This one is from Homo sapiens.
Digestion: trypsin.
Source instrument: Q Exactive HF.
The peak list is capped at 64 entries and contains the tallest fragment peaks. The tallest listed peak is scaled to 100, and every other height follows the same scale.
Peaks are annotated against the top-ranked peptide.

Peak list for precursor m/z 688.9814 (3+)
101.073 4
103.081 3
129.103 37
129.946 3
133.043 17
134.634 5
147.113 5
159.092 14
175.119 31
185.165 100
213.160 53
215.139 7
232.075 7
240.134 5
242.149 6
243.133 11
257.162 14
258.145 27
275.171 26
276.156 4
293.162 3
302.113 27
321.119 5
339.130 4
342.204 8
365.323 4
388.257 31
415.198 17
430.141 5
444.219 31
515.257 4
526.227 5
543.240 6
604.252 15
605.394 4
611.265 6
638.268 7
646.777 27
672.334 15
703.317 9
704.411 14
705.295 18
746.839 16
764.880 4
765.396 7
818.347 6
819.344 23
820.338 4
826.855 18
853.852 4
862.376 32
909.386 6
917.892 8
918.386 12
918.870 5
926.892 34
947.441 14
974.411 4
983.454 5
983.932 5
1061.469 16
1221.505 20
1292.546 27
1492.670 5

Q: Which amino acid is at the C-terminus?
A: Arginine [R].

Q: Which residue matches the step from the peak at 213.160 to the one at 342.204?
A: The observed gap, 129.044, agrees with the residue mass of glutamate (E), 129.043.

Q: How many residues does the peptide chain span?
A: 18 residues.

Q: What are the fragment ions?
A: [(175.119, "y1"), (444.219, "y4"), (604.252, "y5"), (705.295, "y6"), (819.344, "y7"), (947.441, "y8"), (1061.469, "y9"), (1221.505, "y10"), (611.265, "y10 2+"), (1292.546, "y11"), (646.777, "y11 2+"), (703.317, "y12 2+"), (1492.670, "y13"), (746.839, "y13 2+"), (826.855, "y14 2+"), (862.376, "y15 2+"), (926.892, "y16 2+"), (213.160, "b2"), (342.204, "b3"), (638.268, "y11-NH3 2+"), (818.347, "y14-NH3 2+"), (853.852, "y15-NH3 2+"), (917.892, "y16-H2O 2+"), (918.386, "y16-NH3 2+"), (974.411, "y17-H2O 2+"), (185.165, "a2"), (215.139, "int(LE-CO)"), (232.075, "int(AC[Carbamidomethyl])"), (243.133, "int(LE)"), (430.141, "int(C[Carbamidomethyl]PGD)"), (133.043, "C(cam) immonium")]

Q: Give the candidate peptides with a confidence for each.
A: VLEAC[Carbamidomethyl]SIAC[Carbamidomethyl]NKNTC[Carbamidomethyl]PGDR
Confidence in the match: near certain

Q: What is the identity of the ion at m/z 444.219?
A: What appears at m/z 444.219 is y4, namely the last 4 residues (PGDR), charge 1+.